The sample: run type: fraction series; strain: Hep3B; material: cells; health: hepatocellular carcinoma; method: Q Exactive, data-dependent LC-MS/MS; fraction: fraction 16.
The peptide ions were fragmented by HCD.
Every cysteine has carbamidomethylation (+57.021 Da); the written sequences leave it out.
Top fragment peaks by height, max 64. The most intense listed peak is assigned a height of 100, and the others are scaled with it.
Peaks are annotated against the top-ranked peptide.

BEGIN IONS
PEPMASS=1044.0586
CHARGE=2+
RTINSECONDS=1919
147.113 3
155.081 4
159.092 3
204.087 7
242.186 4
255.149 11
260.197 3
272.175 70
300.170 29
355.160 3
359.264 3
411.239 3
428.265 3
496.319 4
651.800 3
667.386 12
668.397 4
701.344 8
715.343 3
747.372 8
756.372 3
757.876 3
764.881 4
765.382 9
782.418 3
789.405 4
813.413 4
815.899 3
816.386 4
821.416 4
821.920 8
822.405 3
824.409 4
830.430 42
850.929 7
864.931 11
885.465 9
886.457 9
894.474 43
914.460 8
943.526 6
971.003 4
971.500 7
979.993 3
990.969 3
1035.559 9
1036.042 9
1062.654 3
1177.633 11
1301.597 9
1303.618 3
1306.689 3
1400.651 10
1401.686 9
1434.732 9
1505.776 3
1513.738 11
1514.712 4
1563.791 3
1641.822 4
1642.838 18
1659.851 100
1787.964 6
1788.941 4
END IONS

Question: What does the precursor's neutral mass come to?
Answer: A neutral mass of 2086.103 Da follows from (m/z − 1.00728) × 2.

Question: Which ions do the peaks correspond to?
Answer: 147.113 y1 | 260.197 y2 | 359.264 y3 | 496.319 y4 | 667.386 y6 | 943.526 y8 | 1177.633 y10 | 1434.732 y12 | 1505.776 y13 | 1659.851 y15 | 830.430 y15²⁺ | 1787.964 y16 | 894.474 y16²⁺ | 300.170 b2 | 428.265 b3 | 782.418 b7 | 864.931 b15²⁺ | 914.460 b16²⁺ | 971.003 b17²⁺ | 242.186 y2-H2O | 813.413 y7-NH3 | 1641.822 y15-H2O | 1642.838 y15-NH3 | 821.416 y15-H2O²⁺ | 821.920 y15-NH3²⁺ | 885.465 y16-H2O²⁺ | 411.239 b3-NH3 | 765.382 b7-NH3 | 272.175 a2 | 155.081 int PG | 355.160 int PGAE | 159.092 W immonium | 971.500 b17²⁺ iso1

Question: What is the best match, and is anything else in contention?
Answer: {"WIKPGAEQSFLYGNHVLK": "99%"}

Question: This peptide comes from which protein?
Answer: 60S ribosome subunit biogenesis protein NIP7 homolog (NIP7, Q9Y221), residues 98 to 115.

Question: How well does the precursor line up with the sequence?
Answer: Expected m/z 1044.0573; deviation +1.3 ppm.